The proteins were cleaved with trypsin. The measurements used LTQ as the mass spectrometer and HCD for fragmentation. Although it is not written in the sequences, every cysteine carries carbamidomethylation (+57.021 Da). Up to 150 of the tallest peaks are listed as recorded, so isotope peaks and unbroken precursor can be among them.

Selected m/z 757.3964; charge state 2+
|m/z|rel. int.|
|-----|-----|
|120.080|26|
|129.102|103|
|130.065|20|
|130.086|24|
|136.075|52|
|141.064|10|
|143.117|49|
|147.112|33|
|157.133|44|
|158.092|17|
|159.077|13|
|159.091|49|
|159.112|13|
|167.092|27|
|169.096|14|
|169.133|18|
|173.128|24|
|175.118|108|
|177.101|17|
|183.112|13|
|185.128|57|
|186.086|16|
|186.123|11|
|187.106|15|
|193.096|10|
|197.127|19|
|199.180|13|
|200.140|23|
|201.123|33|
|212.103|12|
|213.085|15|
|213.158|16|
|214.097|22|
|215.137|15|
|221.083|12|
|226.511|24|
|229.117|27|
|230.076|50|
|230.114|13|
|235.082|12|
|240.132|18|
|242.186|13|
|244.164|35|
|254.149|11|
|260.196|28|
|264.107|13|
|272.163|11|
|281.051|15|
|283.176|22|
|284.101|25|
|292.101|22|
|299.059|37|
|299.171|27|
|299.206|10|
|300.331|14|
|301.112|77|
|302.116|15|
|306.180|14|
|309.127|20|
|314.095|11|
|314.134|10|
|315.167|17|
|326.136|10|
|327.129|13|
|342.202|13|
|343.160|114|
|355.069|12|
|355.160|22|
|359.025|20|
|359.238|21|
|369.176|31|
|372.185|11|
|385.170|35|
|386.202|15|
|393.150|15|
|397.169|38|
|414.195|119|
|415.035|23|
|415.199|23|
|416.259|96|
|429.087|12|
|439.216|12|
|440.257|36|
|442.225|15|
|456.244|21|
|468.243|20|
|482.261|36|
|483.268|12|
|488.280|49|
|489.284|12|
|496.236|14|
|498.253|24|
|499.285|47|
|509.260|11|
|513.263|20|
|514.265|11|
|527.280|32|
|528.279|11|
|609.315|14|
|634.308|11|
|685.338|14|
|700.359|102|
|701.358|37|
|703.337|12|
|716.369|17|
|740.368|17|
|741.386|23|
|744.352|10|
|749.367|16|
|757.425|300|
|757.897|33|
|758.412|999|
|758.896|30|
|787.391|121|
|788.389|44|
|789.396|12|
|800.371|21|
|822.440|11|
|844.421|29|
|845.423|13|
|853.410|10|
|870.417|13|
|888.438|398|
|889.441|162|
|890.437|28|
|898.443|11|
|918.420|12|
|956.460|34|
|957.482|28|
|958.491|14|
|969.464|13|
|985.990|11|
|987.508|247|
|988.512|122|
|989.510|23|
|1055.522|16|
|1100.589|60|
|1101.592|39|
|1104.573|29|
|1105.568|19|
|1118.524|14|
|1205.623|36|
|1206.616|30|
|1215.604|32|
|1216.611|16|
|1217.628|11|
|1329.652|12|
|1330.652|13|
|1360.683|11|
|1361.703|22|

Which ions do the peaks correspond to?
175.118 y1 +R
359.238 y3 +LA
488.280 y4 +E
700.359 y6 +PD
787.391 y7 +S
888.438 y8 +T
987.508 y9 +V
1100.589 y10 +L
1329.652 y12 +ND
185.128 b2 +LA
299.171 b3 +N
414.195 b4 +D
527.280 b5 +L
158.092 y1-NH3
397.169 b4-NH3
609.315 b6-NH3
157.133 a2
386.202 a4
499.285 a5
173.128 int(VT-CO)
183.112 int(VT-H2O)
186.086 int(AN)
201.123 int(VT)
213.085 int(PD)
213.158 int(LV)
229.117 int(DL)
230.076 int(ND)
301.112 int(AND)
343.160 int(NDL)
442.225 int(NDLV)
302.116 int(AND) 13C
415.199 b4 13C
489.284 y4 13C
528.279 b5 13C
701.358 y6 13C
788.389 y7 13C
789.396 y7 13C2
889.441 y8 13C
890.437 y8 13C2
988.512 y9 13C
989.510 y9 13C2
1101.592 y10 13C
1330.652 y12 13C

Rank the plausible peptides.
LANDLVTSPDELAR, probability 99%

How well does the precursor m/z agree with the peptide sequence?
By calculation the m/z is 757.3965, which means an error of -0.1 ppm.

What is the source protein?
Tricyclene synthase, chloroplastic (TPS10, Q9ZUH4), residues 482 to 495; number of other genes with the same peptide: 4.

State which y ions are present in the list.
y1, y3, y4, y6, y7, y8, y9, y10 and y12.

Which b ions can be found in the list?
b2, b3, b4 and b5.